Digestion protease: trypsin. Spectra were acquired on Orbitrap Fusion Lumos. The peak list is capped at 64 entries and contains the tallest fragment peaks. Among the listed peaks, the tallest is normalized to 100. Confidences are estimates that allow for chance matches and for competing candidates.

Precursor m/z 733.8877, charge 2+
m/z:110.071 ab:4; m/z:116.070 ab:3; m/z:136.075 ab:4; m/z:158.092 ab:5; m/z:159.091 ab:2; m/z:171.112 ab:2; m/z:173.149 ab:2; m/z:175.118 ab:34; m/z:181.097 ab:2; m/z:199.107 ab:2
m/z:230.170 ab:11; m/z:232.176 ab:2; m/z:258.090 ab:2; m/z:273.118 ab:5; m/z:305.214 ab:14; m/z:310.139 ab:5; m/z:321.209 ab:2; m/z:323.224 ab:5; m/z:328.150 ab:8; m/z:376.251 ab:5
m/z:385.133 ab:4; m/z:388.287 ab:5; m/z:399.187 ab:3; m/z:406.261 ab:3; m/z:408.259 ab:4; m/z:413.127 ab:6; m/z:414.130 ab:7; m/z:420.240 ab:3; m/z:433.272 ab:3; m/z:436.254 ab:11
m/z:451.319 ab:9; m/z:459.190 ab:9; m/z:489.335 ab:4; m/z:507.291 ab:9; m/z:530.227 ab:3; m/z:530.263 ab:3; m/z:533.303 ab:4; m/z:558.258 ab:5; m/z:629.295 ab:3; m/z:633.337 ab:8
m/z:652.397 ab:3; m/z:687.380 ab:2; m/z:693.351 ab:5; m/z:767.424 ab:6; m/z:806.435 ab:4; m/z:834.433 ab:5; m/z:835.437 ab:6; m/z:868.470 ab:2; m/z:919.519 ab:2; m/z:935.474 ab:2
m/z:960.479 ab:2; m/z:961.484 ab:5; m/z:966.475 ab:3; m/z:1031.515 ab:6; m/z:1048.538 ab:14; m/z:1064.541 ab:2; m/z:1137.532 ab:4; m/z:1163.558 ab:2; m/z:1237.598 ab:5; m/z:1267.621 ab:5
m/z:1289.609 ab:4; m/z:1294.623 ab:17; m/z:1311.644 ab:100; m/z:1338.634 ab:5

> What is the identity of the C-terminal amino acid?
Arginine, i.e. R.

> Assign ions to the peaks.
175.118,y1 +R
633.337,y5
960.479,y8 +PTE
1031.515,y9 +A
436.254,b1 +(tmtpro)-M
507.291,b2 +A
834.433,b5 +PTE
1064.541,b7 +MV
158.092,y1-NH3
273.118,y2-NH3
687.380,b4-H2O
408.259,a1
806.435,a5
310.139,int(PTE-H2O)
328.150,int(PTE)
399.187,int(APTE)
459.190,int(PTEM)
558.258,int(PTEMV)
305.214,cleaved tag

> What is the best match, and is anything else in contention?
- (tmtpro)-MAPTEMVIDR [99%]